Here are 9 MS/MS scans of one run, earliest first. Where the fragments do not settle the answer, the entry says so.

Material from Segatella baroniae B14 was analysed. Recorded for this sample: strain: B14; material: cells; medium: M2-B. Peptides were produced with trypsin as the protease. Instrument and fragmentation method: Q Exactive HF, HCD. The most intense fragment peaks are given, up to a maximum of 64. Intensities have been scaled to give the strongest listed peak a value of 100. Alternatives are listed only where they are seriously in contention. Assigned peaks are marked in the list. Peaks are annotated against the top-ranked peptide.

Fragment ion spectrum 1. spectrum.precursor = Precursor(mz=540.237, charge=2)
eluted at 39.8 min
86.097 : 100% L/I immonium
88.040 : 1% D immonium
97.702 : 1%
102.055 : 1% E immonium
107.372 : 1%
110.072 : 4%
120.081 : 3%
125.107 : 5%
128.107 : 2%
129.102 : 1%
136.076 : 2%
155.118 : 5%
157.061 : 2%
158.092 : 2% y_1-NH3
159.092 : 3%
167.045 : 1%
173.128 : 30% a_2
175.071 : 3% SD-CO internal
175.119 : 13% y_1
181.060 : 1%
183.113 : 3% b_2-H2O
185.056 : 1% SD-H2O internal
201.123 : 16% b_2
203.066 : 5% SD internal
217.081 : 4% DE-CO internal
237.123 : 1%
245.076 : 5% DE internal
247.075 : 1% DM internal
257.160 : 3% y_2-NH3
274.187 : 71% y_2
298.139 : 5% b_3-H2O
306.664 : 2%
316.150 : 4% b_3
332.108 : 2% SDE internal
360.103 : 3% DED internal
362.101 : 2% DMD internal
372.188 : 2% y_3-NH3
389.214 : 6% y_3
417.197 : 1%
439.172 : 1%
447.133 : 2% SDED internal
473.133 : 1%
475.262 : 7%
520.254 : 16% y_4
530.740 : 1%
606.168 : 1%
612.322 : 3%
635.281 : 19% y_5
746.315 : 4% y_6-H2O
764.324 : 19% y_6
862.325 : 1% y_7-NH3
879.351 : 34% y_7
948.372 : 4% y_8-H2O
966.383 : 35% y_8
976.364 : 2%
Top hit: LSDEDMDVR, almost certain

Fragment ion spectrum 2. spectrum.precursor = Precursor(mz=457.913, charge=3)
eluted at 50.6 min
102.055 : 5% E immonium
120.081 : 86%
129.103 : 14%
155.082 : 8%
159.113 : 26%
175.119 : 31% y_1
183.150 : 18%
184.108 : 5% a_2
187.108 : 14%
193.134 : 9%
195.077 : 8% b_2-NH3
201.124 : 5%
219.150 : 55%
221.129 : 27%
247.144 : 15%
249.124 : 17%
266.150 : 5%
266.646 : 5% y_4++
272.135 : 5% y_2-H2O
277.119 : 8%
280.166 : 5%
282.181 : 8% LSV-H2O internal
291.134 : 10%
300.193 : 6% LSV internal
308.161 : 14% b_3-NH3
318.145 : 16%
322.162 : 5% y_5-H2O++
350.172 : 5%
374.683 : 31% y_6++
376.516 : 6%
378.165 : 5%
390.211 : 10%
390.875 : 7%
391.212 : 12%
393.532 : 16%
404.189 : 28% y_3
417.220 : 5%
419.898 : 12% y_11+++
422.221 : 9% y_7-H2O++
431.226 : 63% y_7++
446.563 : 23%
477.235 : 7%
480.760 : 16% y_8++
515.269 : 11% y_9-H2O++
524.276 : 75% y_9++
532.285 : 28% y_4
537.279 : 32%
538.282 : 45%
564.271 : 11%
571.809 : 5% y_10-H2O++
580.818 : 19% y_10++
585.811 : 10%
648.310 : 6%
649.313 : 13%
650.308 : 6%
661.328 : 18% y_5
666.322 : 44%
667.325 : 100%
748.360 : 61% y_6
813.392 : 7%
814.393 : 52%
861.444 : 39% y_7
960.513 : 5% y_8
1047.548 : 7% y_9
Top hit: NPLSVLSEKNDR, almost certain
Another precursor seems to contribute: VFEFTNR/2 at m/z 456.73, with 247.144 -> b_2, 390.211 -> y_3, 537.279 -> y_4, 666.322 -> y_5, 813.392 -> y_6

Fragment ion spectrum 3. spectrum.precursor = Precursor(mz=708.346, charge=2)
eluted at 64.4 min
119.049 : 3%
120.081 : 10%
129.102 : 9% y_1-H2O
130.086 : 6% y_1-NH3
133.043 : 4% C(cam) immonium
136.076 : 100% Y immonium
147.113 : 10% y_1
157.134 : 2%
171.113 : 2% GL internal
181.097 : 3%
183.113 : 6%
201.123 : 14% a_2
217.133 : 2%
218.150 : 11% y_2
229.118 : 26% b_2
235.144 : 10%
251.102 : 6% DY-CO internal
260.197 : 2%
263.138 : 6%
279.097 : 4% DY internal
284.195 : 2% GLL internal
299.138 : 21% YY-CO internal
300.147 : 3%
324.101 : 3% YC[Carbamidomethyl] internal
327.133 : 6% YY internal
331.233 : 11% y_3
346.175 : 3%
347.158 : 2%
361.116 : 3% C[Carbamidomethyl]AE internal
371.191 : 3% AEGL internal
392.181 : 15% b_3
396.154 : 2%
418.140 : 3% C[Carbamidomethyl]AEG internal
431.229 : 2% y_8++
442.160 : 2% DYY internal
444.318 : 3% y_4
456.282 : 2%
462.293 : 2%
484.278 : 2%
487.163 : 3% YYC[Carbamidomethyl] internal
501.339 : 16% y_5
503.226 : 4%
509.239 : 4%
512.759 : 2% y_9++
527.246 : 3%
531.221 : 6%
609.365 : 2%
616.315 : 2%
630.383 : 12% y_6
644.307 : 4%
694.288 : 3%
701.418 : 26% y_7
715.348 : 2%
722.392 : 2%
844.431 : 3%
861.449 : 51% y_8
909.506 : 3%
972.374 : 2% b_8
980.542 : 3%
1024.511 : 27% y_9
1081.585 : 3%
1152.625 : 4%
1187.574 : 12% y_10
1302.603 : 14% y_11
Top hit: IDYYC[Carbamidomethyl]AEGLLAK, almost certain
Another precursor seems to contribute: VYATASNVFTITK/2 at m/z 707.88, with 263.138 -> b_2, 462.293 -> y_4, 909.506 -> y_8, 980.542 -> y_9, 1081.585 -> y_10, 1152.625 -> y_11

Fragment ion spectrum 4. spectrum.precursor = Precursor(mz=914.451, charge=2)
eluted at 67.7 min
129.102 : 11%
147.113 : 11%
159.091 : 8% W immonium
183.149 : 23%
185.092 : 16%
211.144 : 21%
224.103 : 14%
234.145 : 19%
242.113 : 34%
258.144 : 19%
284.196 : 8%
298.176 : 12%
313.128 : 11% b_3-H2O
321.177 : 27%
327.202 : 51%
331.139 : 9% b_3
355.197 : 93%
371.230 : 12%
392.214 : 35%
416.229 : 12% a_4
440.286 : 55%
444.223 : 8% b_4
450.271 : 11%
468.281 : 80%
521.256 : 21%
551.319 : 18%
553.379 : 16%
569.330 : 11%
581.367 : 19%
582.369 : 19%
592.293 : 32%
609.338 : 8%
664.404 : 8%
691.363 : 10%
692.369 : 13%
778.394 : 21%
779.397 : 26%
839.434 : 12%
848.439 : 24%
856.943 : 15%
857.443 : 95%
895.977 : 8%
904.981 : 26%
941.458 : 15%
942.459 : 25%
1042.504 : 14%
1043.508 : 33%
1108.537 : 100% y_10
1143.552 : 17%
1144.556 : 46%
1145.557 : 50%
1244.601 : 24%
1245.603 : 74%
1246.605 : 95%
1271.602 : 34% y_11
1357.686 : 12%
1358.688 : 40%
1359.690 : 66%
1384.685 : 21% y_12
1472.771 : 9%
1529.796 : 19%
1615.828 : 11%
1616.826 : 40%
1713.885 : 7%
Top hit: WSGILYPTYVSSNGQR, highly likely

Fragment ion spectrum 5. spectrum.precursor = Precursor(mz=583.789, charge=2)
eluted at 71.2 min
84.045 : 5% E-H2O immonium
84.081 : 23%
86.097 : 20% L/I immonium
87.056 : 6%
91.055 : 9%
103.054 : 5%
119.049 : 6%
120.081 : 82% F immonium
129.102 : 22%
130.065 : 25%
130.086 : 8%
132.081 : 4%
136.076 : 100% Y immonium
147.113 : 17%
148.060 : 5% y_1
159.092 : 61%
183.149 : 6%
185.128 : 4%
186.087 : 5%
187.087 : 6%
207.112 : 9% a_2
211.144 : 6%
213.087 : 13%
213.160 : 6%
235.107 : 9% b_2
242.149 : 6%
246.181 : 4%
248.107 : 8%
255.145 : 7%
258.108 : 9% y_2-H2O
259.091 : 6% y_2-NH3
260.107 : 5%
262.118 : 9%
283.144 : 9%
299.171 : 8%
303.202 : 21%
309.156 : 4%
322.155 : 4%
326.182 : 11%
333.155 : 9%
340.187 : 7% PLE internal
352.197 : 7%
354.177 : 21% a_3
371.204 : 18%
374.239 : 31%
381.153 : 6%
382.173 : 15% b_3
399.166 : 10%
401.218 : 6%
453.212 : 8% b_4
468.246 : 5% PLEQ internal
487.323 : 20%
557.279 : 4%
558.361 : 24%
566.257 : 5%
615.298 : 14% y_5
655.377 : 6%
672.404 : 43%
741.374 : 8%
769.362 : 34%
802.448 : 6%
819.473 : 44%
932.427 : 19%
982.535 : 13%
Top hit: AYFAVPLEQE, almost certain
Another precursor seems to contribute: KAGNPDWYFNALAGVK/3 at m/z 584.30, with 147.113 -> y_1, 246.181 -> y_2, 303.202 -> y_3, 371.204 -> b_4, 374.239 -> y_4, 487.323 -> y_5, 558.361 -> y_6, 672.404 -> y_7, 769.362 -> b_7, 819.473 -> y_8, 932.427 -> b_8, 982.535 -> y_9

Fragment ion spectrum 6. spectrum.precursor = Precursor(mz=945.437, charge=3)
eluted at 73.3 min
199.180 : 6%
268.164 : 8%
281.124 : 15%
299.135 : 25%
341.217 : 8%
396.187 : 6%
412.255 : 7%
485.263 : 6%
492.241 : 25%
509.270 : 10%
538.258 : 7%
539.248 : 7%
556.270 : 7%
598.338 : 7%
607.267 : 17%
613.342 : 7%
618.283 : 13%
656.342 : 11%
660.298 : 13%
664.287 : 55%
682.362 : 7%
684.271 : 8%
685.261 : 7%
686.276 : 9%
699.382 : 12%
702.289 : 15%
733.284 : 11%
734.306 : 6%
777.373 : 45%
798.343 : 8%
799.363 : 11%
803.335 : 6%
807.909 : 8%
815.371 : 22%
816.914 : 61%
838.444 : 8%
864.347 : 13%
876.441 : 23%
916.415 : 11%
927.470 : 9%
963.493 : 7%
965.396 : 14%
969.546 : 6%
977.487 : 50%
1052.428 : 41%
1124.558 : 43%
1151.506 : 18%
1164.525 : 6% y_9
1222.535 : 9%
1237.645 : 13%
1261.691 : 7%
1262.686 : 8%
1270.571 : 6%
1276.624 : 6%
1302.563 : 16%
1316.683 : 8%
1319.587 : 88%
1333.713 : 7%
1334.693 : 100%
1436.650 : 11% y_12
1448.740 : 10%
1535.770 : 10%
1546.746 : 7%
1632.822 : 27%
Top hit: ELADIDGEQLSNIGSQDM[Oxidation]NDQVWLK, about even
Another precursor seems to contribute: LLNAWTPTNMGSNIPAVSTMDNNNEK/3 at m/z 944.78, with 341.217 -> b_3, 412.255 -> b_4, 598.338 -> b_5, 618.283 -> y_5, 699.382 -> b_6, 864.347 -> y_7, 965.396 -> y_8, 1052.428 -> y_9, 1151.506 -> y_10, 1222.535 -> y_11, 1319.587 -> y_12

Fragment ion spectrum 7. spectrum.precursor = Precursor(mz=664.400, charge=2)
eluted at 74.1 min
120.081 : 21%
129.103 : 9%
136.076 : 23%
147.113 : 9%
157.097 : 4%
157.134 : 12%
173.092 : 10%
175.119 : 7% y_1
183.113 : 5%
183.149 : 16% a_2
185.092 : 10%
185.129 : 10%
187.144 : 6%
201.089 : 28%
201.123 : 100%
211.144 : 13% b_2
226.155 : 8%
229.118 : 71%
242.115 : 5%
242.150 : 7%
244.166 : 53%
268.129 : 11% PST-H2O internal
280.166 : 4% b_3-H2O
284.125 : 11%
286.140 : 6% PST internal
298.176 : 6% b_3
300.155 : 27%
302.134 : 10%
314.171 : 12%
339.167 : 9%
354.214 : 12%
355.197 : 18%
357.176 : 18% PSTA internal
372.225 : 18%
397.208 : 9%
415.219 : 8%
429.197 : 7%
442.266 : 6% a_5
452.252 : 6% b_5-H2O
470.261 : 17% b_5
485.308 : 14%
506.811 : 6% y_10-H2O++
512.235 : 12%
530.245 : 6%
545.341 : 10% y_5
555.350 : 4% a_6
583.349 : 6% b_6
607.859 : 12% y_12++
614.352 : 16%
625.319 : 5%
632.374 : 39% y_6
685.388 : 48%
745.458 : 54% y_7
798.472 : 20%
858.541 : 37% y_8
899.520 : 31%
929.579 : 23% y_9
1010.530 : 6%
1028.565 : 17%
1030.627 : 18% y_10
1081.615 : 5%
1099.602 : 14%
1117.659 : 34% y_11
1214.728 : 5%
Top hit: LPSTAILSSIVAR, almost certain
Another precursor seems to contribute: DLAETIAELQPK/2 at m/z 664.36, with 147.113 -> y_1, 229.118 -> b_2, 244.166 -> y_2, 300.155 -> b_3, 372.225 -> y_3, 429.197 -> b_4, 485.308 -> y_4, 530.245 -> b_5, 614.352 -> y_5, 685.388 -> y_6, 798.472 -> y_7, 899.520 -> y_8, 1028.565 -> y_9, 1099.602 -> y_10

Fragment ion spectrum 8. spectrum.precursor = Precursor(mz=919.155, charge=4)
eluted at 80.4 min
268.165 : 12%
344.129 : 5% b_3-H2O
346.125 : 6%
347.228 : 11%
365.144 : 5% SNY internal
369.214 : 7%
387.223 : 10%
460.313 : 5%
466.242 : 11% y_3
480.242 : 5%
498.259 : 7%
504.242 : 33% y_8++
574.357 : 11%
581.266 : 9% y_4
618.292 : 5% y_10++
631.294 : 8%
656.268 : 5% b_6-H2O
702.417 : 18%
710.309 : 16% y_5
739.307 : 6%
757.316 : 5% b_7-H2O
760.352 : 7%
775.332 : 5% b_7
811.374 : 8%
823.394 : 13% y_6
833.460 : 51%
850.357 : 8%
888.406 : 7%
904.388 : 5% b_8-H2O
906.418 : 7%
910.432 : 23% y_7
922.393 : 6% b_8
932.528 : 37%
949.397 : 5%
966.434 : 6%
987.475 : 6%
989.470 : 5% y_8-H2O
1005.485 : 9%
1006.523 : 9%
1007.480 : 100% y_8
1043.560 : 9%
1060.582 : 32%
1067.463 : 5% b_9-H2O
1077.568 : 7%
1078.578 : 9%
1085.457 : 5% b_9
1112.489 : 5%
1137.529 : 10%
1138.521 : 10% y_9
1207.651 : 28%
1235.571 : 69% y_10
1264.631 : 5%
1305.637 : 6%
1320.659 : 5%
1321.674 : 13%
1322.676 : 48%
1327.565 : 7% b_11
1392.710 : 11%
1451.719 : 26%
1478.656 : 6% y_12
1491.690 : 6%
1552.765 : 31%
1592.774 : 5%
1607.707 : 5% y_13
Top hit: EMTPNTTFYNQYVSNYLENEPMPSIEDQYR, highly likely
Another precursor seems to contribute: ATITEDFQVMQNLVTK/2 at m/z 919.47, with 347.228 -> y_3, 387.223 -> b_4, 460.313 -> y_4, 574.357 -> y_5, 631.294 -> b_6, 702.417 -> y_6, 833.460 -> y_7, 906.418 -> b_8, 932.528 -> y_8, 1005.485 -> b_9, 1060.582 -> y_9, 1207.651 -> y_10, 1322.676 -> y_11, 1451.719 -> y_12, 1552.765 -> y_13

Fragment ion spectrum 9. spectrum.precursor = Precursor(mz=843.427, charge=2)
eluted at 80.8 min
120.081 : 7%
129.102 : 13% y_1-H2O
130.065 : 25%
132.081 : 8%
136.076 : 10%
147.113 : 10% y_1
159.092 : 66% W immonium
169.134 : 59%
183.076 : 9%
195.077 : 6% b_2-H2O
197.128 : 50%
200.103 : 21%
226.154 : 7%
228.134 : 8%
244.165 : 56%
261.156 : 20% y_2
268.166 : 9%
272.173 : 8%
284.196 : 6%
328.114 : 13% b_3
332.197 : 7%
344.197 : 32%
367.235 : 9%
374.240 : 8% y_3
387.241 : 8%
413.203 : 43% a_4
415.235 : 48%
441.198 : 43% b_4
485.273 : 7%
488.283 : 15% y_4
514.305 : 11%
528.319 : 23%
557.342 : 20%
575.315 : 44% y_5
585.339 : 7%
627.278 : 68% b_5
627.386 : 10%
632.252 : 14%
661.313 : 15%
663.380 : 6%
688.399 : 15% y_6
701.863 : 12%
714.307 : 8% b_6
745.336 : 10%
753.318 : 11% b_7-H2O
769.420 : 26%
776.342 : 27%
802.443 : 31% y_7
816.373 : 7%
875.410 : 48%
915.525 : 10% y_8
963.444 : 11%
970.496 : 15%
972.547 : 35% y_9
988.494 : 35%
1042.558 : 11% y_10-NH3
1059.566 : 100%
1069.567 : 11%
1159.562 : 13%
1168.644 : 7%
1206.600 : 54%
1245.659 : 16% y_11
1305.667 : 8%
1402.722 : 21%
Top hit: [Gln->pyro-Glu]-QTDLWSGLNISNLNK, almost certain